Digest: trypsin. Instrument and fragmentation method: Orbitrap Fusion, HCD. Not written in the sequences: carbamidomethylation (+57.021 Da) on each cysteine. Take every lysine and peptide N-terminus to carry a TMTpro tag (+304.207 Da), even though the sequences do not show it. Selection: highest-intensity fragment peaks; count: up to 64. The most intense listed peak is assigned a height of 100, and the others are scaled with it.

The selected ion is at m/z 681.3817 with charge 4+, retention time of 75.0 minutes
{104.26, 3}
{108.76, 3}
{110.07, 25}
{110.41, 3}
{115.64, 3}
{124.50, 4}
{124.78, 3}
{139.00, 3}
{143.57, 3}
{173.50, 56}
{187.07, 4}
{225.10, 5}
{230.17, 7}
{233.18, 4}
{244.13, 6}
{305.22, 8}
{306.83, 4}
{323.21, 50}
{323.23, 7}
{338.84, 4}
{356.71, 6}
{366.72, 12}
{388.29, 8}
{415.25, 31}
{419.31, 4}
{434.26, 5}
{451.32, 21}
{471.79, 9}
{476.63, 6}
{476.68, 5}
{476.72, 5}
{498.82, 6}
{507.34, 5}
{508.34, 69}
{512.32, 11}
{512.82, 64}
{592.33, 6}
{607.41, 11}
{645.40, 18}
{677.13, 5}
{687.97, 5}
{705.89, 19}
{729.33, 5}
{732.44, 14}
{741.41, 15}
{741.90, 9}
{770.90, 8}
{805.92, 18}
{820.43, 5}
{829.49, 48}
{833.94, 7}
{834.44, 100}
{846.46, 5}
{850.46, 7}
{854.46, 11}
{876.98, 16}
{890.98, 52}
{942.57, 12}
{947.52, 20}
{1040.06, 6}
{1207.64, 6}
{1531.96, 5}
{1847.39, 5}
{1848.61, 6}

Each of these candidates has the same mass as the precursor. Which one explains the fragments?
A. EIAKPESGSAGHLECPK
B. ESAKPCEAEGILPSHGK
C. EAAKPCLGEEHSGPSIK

B
Matched b and y fragment ions: 2 for A, 19 for B and 2 for C.

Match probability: 99%
Fragment assignments:
- imm. H, 110.07
- int. EG, 187.07
- int. SH, 225.10
- tag ion, 305.22
- y3²⁺, 323.21
- y4²⁺, 366.72
- y5²⁺, 415.25
- b1, 434.26
- y1, 451.32
- y6²⁺, 471.79
- y2, 508.34
- b4²⁺, 512.82
- b3, 592.33
- y3, 645.40
- parent-NH3⁴⁺, 677.13
- b7²⁺, 705.89
- y4, 732.44
- b8²⁺, 741.41
- b9²⁺, 805.92
- y5, 829.49
- b10²⁺, 834.44
- b11²⁺, 890.98
- y6, 942.57
- b12²⁺, 947.52